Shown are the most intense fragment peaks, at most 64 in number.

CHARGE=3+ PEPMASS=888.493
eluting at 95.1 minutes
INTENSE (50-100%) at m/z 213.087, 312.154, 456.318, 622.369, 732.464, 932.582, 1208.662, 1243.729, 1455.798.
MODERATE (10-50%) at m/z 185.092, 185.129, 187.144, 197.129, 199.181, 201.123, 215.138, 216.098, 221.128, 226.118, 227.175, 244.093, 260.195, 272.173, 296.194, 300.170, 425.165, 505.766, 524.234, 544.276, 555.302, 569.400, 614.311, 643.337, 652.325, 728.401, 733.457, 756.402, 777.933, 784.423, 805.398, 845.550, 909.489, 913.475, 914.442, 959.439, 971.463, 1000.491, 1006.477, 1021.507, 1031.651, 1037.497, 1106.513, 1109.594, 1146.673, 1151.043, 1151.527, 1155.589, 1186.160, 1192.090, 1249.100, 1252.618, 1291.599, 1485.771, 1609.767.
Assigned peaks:
ion	m/z
y2 +LK	260.195
y4 +PV	456.318
y5 +L	569.400
y6 +Y	732.464
y7 +I	845.550
y8 +S	932.582
y9 +V	1031.651
y10 +D	1146.673
y11 +P	1243.729
y11 2+	622.369
y13 +PD	1455.798
y13 2+	728.401
y14 2+ +V	777.933
b2 +LW	300.170
b6	784.423
b7 +E	913.475
b8 2+ +P	505.766
b9 +V	1109.594
b9 2+	555.302
b10 +V	1208.662
a2	272.173
internal PD-CO	185.092
internal PV	197.129
internal SI	201.123
internal PD	213.087
internal PVV	296.194
internal VPD	312.154
internal PDPD	425.165
internal PDPDV	524.234
Ranking: {"LWKDLQEPVVPDPDVSIYLPVLK": "99%"}
Elemental formula: C127H199N27O35
Calculated monoisotopic mass: 2662.4622 Da
Share of listed intensity explained: 61%
Backbone bonds with an ion: 15 of 22
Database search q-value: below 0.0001
Protein match: Checkpoint protein HUS1 (HUS1, O60921)
Species: Homo sapiens
Observed mass: 2662.457 Da
Order not shown by the fragments: L1-W2, K3-Q6, P11-D12, P20-V21, L22-K23

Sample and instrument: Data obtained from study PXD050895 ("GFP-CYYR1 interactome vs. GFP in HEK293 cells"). In terms of species, the sample is from Homo sapiens. Sample details: strain: HEK293; material: cell lysate; extract: GFP-Trap affinity pull-down. Enzymatic digestion was performed using trypsin. The mass spectrometer used was Q Exactive HF-X, with HCD as the fragmentation method.